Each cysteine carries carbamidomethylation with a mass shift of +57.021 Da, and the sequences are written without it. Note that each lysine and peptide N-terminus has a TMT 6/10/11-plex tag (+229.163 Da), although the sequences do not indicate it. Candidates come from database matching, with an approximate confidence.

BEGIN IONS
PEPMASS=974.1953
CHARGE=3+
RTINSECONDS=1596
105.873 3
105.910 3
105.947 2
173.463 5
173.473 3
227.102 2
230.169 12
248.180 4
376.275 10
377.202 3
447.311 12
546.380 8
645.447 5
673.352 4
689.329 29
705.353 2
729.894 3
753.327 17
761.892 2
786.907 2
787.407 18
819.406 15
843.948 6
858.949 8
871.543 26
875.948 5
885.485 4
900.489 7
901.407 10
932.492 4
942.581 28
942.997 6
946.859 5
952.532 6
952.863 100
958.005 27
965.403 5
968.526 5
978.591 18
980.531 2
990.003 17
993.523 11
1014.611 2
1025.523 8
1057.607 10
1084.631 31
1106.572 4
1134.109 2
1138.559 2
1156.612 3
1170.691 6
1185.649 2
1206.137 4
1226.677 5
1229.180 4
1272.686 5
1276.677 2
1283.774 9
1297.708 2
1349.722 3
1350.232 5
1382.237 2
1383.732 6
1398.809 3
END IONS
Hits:
#1 M(ox)SSSDPDSKIDLLDAPEVVAK (almost certain, 99%)
Modifications: oxidation on M1
Molecular formula: C118[13C]12H217N26[15N]3O43S
Error: -2.7 ppm
Backbone bonds with an ion: 16 of 20
Protein: Tyrosine--tRNA ligase (CTHT_0045260, G0S9B8)
Protein positions: 223-243
Protein's organism: Chaetomium thermophilum
Stretches of unproven order: S4-D5, P6-D7, S8-K9, P16-E17
Fragment annotation: {"y(1)": 376.275, "y(2)": 447.311, "y(3)": 546.380, "y(4)": 645.447, "y(6)": 871.543, "y(7)": 942.581, "y(8)": 1057.607, "y(9)": 1170.691, "y(10)": 1283.774, "y(11)": 1398.809, "y(14)++": 978.591, "y(16)++": 1084.631, "y(18)++": 1185.649, "y(19)++": 1229.180, "y(20)++": 1272.686, "b(1)": 377.202, "b(5)": 753.327, "b(7)": 965.403, "b(9)++": 705.353, "b(10)++": 761.892, "b(11)++": 819.406, "b(12)++": 875.948, "b(13)++": 932.492, "b(14)++": 990.003, "b(15)++": 1025.523, "b(17)++": 1138.559, "b(5)-CH4SO": 689.329, "b(7)-CH4SO": 901.407, "prec-CH4SO+++": 952.863, "prec-NH3+++": 968.526, "internal PE": 227.102, "internal PDSKID": 885.485, "tag ion": 230.169}

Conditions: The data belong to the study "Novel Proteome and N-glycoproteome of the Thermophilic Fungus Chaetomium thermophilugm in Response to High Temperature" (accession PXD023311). Taxon: Thermochaetoides thermophila. Conditions of this sample: strain: CGMCC 3.17990; material: mycelium; medium: CCM medium; time: 3 days growth; temperature: 30, 50 and 55 °C mixed in one TMT set; fraction: 11. Digest: trypsin. Instrument: Q Exactive Plus, HCD.